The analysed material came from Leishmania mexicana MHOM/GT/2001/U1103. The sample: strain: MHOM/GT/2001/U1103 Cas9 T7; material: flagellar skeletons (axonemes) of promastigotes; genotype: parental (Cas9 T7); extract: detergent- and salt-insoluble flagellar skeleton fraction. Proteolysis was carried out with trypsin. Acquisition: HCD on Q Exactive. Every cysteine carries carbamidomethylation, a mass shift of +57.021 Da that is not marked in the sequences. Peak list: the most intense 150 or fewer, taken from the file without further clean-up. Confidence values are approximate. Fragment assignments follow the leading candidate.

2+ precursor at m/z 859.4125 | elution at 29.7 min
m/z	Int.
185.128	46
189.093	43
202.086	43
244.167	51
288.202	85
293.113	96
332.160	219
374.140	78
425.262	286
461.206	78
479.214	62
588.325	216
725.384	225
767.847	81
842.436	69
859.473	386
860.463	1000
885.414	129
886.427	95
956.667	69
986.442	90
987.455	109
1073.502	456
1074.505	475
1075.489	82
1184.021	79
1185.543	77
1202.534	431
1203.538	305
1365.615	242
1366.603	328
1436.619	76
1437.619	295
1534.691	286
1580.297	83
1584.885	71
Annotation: y2 = 288.202, y3 = 425.262, y4 = 588.325, y5 = 725.384, y6 = 885.414, y8 = 1073.502, y9 = 1202.534, b2 = 185.128, int. YE = 293.113, int. PAY = 332.160, int. PAYE = 461.206, y8+i = 1074.505, y9+i = 1203.538
Best match: LAPAYESTCHYHLR (0.99)
Monoisotopic mass: 1716.8042 Da
Precursor mass error: +3.6 ppm
Backbone bonds with an ion: 8 of 13
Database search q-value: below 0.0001
Protein: Uncharacterized protein (LMXM_28_1180, E9AZT7)
Residues: 183-196
Neutral mass: 1716.810 Da
Order not fixed by the main ion series: L1-A2, P3-Y5, S7-T8, L13-R14